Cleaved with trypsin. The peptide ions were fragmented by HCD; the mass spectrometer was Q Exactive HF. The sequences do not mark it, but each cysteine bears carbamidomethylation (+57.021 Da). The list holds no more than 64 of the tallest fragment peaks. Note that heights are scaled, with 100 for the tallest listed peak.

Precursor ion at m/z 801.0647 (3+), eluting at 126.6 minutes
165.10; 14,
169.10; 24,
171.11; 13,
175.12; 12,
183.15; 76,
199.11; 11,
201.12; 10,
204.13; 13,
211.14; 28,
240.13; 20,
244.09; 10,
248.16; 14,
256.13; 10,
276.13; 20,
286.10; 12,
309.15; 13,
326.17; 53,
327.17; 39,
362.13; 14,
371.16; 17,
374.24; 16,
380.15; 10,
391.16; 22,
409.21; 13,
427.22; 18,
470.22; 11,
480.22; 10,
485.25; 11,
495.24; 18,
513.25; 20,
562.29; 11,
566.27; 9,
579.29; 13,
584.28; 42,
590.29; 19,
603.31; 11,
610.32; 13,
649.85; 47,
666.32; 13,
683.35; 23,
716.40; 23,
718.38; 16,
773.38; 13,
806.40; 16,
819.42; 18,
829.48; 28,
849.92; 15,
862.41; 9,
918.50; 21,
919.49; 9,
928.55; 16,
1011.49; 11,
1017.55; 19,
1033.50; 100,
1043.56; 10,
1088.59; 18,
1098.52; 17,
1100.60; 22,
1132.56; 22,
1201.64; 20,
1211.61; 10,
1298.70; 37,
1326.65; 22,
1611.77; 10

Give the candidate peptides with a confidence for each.
PLDTYISPASSHVPYYSFQTK, probability 99%

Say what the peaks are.
a2 at 183.15, b2 at 211.14, y2 at 248.16, internal-SPA at 256.13, b3 at 326.17, internal-DTY-H2O at 362.13, internal-DTY at 380.15, b4-H2O at 409.21, b4 at 427.22, internal-PASSH at 480.22, a5 at 562.29, internal-PASSHV at 579.29, b5 at 590.29, y5 at 610.32, y6 at 773.38, y14²⁺ at 806.40, y15²⁺ at 849.92, y8 at 1033.50, b11 at 1132.56, y14 at 1611.77

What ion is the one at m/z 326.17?
Ion: b3. m/z: 326.17. Corresponds to the first 3 residues (PLD), charge 1+.

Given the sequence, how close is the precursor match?
The calculated value is m/z 801.0619, and the resulting error is +3.5 ppm.